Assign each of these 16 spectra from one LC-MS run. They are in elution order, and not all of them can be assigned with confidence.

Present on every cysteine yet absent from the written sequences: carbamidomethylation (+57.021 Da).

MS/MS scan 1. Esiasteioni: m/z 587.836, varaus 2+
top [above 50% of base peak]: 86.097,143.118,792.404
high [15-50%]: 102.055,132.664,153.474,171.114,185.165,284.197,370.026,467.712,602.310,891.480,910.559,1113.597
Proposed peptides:
  GILVTSEGGITK, probability 80%
  something else, probability 20%
Neutral mass: 1173.657 Da
Ion assignments:
| m/z | ion |
|---|---|
| 792.404 | y8 |
| 891.480 | y9 +V |
| 171.114 | b2 +GI |
| 284.197 | b3 +L |
| 143.118 | a2 |
| 86.097 | imm(L/I) |
| 102.055 | imm(E) |

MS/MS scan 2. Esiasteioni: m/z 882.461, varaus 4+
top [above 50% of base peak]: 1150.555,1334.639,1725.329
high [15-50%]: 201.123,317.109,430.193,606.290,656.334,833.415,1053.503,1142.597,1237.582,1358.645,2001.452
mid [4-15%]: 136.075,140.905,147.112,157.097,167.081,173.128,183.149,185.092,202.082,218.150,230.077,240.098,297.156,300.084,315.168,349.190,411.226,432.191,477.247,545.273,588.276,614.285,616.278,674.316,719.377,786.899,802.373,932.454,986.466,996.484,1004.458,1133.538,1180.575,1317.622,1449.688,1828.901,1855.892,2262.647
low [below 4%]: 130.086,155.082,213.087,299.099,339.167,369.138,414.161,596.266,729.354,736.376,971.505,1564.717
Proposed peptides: not identified
Neutral mass: 3525.815 Da
Some peaks fit a peptide that may have been co-isolated: ISNDPSPGYNIEQMAK (2+), giving y1 147.112, b2 201.123, y2 218.150, b3 315.168, y3 349.190, b4 430.193, y4 477.247, y5 606.290, y6 719.377, y7 833.415, y8 996.484, y9 1053.503, y10 1150.555, y11 1237.582, y12 1334.639

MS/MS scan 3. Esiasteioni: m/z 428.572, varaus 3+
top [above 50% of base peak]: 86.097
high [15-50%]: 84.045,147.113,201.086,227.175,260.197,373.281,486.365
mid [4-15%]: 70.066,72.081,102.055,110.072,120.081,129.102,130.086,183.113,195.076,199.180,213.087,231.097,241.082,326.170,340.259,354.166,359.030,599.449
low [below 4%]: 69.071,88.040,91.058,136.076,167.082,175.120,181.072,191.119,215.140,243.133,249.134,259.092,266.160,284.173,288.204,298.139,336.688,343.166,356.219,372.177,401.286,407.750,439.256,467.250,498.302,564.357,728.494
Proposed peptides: no reliable match
Neutral mass: 1282.694 Da
Some peaks fit a peptide that may have been co-isolated: EEILLIK (2+), giving y1 147.113, b2 259.092, y2 260.197, b3 372.177, y3 373.281, y4 486.365, y5 599.449, y6 728.494

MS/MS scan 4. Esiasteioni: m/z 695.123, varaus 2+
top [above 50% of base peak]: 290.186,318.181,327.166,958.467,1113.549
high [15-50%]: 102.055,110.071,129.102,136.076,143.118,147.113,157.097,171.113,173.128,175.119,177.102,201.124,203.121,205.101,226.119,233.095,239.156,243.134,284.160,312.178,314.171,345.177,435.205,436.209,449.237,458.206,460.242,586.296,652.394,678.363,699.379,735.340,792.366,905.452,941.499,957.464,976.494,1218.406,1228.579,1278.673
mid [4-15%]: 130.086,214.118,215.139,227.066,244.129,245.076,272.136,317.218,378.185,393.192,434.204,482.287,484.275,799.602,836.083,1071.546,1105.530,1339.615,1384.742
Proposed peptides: no reliable match
Neutral mass: 1388.231 Da
Some peaks fit a peptide that may have been co-isolated: AVLEALGSCLNNK (2+), giving y1 147.113, b2 171.113, b5 484.275, y6 735.340, y7 792.366, y8 905.452, y9 976.494, y10 1105.530

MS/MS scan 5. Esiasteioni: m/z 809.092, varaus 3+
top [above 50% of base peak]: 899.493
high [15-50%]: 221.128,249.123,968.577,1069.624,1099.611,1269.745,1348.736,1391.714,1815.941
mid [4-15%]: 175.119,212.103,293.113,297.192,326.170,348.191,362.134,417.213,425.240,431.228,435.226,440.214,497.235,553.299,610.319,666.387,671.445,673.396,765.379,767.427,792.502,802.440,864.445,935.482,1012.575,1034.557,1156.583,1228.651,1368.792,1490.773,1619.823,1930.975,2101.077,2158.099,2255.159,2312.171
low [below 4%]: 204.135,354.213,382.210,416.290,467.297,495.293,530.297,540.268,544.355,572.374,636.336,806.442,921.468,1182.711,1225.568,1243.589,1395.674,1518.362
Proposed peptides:
  TECALLGFLLDLKRDYQDVR, probability 25%
  LGGLPGPGPMANPRAGGLLGASPDPR, probability 5%
  something else, probability 70%
Neutral mass: 2424.254 Da
Ion assignments (best match):
| m/z | ion |
|---|---|
| 175.119 | y1 +R |
| 767.427 | y12++ |
| 864.445 | b15-H2O++ |

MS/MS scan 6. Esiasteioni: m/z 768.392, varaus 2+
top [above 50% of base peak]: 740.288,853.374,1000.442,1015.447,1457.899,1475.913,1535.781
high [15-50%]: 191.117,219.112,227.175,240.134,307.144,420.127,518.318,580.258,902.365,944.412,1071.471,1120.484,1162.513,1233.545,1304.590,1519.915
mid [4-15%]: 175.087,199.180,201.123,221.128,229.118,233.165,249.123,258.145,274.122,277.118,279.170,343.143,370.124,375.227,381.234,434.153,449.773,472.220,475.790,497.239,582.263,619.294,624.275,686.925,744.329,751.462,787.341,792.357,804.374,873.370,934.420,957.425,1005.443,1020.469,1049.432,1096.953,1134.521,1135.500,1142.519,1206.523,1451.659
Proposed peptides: no reliable match
Neutral mass: 1534.769 Da
Some peaks fit a peptide that may have been co-isolated: IDYGTGHEAAFAAFLCCLCK (3+), giving b2 229.118, y2 307.144, y4 580.258, y5 740.288, b7 744.329, y6 853.374, b8 873.370, b9 944.412, y7 1000.442, b10 1015.447, y9 1142.519, b11 1162.513, b13 1304.590, b14 1451.659

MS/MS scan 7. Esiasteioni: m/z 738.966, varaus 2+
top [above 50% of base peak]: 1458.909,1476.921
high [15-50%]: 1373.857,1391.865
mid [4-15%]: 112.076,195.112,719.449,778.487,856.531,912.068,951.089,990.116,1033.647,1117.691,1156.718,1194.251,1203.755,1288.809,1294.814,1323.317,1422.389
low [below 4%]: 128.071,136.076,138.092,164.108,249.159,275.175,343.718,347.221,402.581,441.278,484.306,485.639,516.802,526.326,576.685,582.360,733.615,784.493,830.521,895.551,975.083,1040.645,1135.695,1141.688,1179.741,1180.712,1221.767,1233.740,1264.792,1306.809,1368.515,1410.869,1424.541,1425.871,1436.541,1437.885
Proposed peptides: no reliable match
Neutral mass: 1475.917 Da

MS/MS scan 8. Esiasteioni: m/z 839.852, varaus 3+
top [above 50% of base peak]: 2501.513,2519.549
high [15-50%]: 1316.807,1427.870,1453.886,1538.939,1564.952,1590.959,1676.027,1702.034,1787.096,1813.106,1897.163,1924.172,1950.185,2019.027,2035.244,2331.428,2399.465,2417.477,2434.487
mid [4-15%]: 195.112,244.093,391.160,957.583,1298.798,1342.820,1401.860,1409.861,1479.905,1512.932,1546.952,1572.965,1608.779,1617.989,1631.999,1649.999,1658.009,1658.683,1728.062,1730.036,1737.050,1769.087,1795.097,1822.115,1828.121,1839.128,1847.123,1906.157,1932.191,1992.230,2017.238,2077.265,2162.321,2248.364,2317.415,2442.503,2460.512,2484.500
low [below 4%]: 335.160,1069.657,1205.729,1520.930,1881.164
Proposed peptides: no reliable match
Neutral mass: 2516.534 Da

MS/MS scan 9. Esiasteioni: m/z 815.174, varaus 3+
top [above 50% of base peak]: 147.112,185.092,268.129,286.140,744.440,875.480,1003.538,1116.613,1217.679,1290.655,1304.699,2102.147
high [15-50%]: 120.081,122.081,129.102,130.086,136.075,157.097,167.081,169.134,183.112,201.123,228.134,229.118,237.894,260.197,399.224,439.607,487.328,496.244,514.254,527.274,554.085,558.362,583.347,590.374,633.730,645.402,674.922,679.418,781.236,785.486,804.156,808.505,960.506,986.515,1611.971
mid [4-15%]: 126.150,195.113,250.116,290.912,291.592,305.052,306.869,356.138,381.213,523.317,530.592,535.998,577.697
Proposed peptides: unassigned
Neutral mass: 2442.500 Da
Some peaks fit a peptide that may have been co-isolated: IDPSTLQMWANILK (2+), giving y1 147.112, b2 229.118, y2 260.197, b5 514.254, y5 558.362, y6 744.440, y7 875.480, y8 1003.538, y10 1217.679, y11 1304.699

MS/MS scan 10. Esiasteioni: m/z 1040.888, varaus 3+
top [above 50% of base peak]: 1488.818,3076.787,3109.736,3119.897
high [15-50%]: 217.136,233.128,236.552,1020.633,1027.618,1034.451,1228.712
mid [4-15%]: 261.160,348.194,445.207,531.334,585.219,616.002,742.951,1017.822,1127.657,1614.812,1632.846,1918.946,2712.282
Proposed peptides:
  IFSFPAPSHVVTTTFPYTTPISIWLAAR, probability 60%
  something else, probability 40%
Neutral mass: 3119.642 Da
Ion assignments:
| m/z | ion |
|---|---|
| 1127.657 | y10 |
| 1228.712 | y11 +T |
| 1488.818 | y13 +PY |
| 261.160 | b2 +IF |
| 348.194 | b3 +S |
| 1632.846 | b15 |
| 1614.812 | b15-H2O |

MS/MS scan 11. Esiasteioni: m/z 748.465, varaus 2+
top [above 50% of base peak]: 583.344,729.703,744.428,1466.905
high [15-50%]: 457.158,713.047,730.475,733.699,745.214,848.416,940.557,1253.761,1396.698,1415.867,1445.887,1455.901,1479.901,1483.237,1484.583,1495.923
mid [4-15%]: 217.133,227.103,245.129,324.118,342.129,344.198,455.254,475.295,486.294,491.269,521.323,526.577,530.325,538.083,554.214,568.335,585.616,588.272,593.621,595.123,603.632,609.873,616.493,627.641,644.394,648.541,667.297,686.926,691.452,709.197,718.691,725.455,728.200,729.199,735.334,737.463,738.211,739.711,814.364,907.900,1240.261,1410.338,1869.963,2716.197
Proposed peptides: unidentified
Neutral mass: 1494.915 Da

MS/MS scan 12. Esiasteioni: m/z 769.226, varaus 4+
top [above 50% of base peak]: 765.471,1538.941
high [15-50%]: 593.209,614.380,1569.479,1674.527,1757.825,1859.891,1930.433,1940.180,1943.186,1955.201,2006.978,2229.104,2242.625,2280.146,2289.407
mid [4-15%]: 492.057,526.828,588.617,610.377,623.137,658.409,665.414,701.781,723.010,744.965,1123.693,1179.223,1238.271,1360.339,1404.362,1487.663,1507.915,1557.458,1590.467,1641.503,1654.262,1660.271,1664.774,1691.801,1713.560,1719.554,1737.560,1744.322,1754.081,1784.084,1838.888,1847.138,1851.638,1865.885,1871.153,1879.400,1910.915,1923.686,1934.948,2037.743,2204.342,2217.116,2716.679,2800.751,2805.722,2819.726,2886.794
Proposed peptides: unassigned
Neutral mass: 3072.875 Da

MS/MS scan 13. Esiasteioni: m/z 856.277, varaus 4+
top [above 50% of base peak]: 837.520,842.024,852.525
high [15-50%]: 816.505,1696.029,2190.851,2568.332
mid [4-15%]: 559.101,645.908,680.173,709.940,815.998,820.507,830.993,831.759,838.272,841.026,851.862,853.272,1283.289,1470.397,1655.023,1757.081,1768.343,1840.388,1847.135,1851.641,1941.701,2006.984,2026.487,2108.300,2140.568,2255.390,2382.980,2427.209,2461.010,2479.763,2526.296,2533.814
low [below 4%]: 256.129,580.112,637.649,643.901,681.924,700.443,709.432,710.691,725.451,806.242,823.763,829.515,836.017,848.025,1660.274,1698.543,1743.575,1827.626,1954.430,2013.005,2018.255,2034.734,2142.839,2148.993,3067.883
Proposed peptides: unknown
Neutral mass: 3421.079 Da

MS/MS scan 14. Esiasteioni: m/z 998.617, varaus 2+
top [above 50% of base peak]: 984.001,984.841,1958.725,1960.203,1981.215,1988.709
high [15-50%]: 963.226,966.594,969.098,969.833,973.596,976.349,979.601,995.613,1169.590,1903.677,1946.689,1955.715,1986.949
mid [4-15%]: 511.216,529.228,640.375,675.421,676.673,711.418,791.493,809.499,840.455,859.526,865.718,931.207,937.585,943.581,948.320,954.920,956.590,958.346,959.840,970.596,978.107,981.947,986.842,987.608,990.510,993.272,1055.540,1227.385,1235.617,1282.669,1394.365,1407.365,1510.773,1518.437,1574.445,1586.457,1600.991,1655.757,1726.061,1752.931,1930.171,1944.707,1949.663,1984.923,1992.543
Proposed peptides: unidentified
Neutral mass: 1995.219 Da

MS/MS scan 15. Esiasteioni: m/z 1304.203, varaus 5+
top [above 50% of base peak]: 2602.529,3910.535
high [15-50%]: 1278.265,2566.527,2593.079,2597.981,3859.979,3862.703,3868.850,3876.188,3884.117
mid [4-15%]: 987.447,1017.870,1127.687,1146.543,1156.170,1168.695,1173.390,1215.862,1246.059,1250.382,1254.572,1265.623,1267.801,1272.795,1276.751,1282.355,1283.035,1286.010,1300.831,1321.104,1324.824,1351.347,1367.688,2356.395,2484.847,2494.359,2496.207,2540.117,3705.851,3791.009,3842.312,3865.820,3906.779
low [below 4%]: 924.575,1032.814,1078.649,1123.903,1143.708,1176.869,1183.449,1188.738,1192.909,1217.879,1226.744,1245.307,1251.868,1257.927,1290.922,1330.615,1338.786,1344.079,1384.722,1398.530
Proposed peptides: unassigned
Neutral mass: 6515.979 Da

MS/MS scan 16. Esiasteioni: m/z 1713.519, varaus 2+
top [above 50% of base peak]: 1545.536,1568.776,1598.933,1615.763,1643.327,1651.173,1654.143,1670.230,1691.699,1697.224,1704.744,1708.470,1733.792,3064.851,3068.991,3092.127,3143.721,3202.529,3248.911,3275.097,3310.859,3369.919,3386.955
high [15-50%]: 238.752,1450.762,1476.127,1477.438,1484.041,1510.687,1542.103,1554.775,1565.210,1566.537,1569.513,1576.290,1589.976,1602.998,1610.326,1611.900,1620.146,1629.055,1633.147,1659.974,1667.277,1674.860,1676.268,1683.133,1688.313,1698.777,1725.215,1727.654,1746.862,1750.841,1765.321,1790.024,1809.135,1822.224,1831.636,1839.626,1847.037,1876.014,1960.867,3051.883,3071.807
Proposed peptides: unknown
Neutral mass: 3425.023 Da

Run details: The sample derives from Rattus norvegicus. The study tests whether the 2-phenyloxazole compound PHOX15, which inhibits tau aggregation and the tau kinases GSK3β and Cdk5, changes protein levels and phosphorylation in neuronal cells. Neuronally differentiated rat PC12 cells were treated with PHOX15 or DMSO carrier and analysed by label-free proteomics and TiO2-enriched phosphoproteomics. Digestion enzyme: trypsin. Which instrument? Q Exactive.